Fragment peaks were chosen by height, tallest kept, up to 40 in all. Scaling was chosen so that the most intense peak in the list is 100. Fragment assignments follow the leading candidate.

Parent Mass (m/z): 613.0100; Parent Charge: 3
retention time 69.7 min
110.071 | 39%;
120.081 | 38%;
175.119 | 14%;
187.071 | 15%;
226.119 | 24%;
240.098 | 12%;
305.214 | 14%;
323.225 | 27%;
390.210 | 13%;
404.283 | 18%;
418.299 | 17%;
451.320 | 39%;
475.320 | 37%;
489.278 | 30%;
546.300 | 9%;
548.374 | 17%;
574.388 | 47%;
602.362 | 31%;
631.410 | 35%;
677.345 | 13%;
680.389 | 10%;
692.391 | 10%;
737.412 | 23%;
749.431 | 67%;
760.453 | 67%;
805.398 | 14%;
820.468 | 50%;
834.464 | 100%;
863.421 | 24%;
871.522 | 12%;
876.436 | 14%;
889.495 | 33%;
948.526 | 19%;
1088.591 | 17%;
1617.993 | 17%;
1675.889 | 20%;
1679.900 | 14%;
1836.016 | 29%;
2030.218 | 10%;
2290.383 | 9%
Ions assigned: y1 +R 175.119, y3 +NT 390.210, y4 +V 489.278, y5 +L 602.362, y6 +F 749.431, y7 +A 820.468, y8 +Q 948.526, b1 +(tmtpro)-V 404.283, b2 +A 475.320, b3 +V 574.388, b4 +G 631.410, b5 +E 760.453, b6 +E 889.495, b8 +QA 1088.591, int GE 187.071, imm. F 120.081, intact tag 305.214
ID: (tmtpro)-VAVGEEQAFLVNTR (high, 99%)
Mods: a TMTpro tag on the N-terminus; Chemical formula: C75[13C]7H134N20[15N]2O25; Matched intensity: 52%; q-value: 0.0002; Source protein: Filamin-C (Flnc, D3ZHA0); Protein positions: 979-992; Protein's organism: Rattus norvegicus

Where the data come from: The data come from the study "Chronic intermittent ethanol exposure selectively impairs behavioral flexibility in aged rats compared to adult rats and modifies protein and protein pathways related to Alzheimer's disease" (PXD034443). The sample is from Rattus norvegicus. Sample conditions: material: hippocampus; time: aged (70 weeks old at start); tmt mix: ethanol gavage and water gavage rats; fraction: 22. Peptides were produced with trypsin as the protease. MS/MS acquired on Q Exactive HF.